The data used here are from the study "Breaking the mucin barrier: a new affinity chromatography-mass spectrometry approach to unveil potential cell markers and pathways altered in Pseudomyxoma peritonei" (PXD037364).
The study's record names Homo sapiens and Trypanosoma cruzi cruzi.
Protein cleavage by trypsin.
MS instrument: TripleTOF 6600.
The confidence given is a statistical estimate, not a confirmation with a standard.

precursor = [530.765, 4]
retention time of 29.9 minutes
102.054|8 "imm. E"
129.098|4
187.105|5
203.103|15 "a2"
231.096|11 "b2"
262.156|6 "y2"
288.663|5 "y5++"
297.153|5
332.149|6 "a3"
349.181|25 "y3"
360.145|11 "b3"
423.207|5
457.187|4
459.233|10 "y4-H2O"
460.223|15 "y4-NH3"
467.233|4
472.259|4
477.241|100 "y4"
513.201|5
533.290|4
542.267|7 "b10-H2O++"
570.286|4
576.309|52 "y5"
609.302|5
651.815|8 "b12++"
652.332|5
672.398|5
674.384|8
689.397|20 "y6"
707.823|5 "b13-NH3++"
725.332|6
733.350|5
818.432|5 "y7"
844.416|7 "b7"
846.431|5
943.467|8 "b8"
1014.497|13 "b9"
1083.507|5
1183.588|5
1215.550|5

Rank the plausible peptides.
1. TEELNKEVASNSELVQSSR - confident, 99%

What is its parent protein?
Keratin, type I cytoskeletal 16 (KRT16, P08779, Homo sapiens), residues 312 to 330.

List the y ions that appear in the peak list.
y2, y3, y4, y5, y6 and y7.